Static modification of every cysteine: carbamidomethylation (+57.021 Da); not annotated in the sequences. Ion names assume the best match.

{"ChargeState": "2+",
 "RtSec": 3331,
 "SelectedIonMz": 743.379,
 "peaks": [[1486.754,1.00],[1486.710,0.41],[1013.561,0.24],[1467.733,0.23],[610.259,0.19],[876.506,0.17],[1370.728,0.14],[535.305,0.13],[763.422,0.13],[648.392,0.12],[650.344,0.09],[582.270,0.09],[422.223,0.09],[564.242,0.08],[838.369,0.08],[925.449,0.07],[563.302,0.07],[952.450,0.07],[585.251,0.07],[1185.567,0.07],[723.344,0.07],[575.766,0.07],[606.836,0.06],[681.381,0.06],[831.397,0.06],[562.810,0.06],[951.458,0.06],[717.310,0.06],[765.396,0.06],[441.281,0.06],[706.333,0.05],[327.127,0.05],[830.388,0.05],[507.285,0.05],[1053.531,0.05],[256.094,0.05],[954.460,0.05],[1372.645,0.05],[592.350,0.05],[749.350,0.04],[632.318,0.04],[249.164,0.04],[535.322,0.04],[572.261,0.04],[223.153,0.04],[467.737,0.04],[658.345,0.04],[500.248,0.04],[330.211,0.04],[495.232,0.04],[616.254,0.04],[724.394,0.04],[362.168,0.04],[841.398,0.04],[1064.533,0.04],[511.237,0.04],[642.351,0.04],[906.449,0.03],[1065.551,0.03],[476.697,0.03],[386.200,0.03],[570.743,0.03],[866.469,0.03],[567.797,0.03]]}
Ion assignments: 256.094 [b3-H2O], 327.127 [b4-H2O], 422.223 [y4], 507.285 [y9++], 535.305 [y5], 562.810 [y10-NH3++], 606.836 [y11++], 610.259 [b6], 648.392 [y6], 650.344 [y12++], 723.344 [b7], 763.422 [y7], 838.369 [b8], 876.506 [y8], 951.458 [b9], 1013.561 [y9], 1064.533 [b10], 1370.728 [y13]
Assignment: DASAQHIDLLSSTK
Posterior probability: 99%
Mods: none
Chemical formula: C62H104N18O24
Intensity explained: 33%
Bonds covered: 9 of 13
Taxon: Schizosaccharomyces pombe
Precursor neutral mass: 1484.743 Da

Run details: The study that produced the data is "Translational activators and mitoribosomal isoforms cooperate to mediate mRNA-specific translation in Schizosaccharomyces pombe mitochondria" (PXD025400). The biological source of the sample is Schizosaccharomyces pombe 927. Enzyme used for proteolysis: trypsin. The mass spectrometer used for acquisition was timsTOF Pro.